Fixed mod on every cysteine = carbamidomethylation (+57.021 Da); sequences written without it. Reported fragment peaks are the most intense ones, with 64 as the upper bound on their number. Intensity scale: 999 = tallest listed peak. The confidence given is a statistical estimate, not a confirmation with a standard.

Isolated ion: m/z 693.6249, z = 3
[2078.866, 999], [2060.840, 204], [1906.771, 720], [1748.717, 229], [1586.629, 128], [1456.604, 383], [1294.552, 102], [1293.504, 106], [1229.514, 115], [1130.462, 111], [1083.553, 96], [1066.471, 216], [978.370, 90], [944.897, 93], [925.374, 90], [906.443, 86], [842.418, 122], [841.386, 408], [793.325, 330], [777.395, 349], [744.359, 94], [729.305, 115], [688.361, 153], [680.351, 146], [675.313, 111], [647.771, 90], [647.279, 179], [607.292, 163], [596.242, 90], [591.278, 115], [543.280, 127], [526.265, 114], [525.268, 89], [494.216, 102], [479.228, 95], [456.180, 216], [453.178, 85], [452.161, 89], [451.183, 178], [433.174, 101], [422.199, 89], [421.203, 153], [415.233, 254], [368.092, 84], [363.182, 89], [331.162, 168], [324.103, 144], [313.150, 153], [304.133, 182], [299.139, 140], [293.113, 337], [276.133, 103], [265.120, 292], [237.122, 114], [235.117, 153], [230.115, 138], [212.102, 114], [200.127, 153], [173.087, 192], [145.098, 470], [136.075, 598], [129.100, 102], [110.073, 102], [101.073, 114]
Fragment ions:
110.073 → imm. H
136.075 → imm. Y
145.098 → a2
212.102 → b3-H2O
230.115 → b3
235.117 → internal-PH
237.122 → internal-TY-CO
265.120 → internal-TY
293.113 → internal-YE
313.150 → b4-H2O
324.103 → internal-YC
331.162 → b4
415.233 → y5-CH4SO
421.203 → y8^2+
422.199 → y4
451.183 → internal-GTYE
456.180 → internal-YEY
479.228 → y5
494.216 → b5
607.292 → y6
647.279 → y11^2+
680.351 → y7-CH4SO
744.359 → y7
793.325 → y13^2+
841.386 → y8
906.443 → y9-CH4SO
925.374 → y15^2+
944.897 → y16-H2O^2+
1066.471 → y10-CH4SO
1130.462 → y10
1456.604 → y12
1748.717 → y14
1906.771 → y16
2078.866 → precursor
What it could be:
1. TAGTYEYYCEPHQGAGM[+15.9949]K (99%)
Modifications: oxidation on M17 | Mass error: +0.9 ppm | Explained intensity: 68% | Bond coverage: 12 of 17 | Order not fixed by the main ion series: T1-A2, C9-E10, A15-K18

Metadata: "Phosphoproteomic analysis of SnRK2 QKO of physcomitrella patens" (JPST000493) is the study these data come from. Sample details: organism: Physcomitrella patens. The sample was digested using trypsin. The data come from TripleTOF 5600.